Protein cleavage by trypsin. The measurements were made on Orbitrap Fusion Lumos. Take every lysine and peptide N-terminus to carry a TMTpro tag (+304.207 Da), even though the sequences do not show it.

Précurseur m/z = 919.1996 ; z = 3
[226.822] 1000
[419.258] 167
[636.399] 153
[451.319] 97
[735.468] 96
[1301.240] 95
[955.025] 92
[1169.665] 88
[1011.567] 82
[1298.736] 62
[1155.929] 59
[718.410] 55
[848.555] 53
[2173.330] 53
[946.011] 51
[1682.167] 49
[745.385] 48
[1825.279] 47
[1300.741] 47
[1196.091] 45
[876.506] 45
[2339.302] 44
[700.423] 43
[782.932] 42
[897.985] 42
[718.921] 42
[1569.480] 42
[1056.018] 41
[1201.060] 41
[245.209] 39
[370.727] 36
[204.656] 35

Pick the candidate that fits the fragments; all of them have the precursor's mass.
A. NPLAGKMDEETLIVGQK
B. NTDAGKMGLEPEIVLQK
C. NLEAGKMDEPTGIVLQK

Answer: A
Matched b and y ions stand at 9 for A, 2 for B and 3 for C.

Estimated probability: 99%
Ions assigned: y1 451.32, y3 636.40, y4 735.47, y5 848.56, b1 419.26, b4 700.42, b8++ 718.41, b9++ 782.93, b11++ 897.99, b12-NH3++ 946.01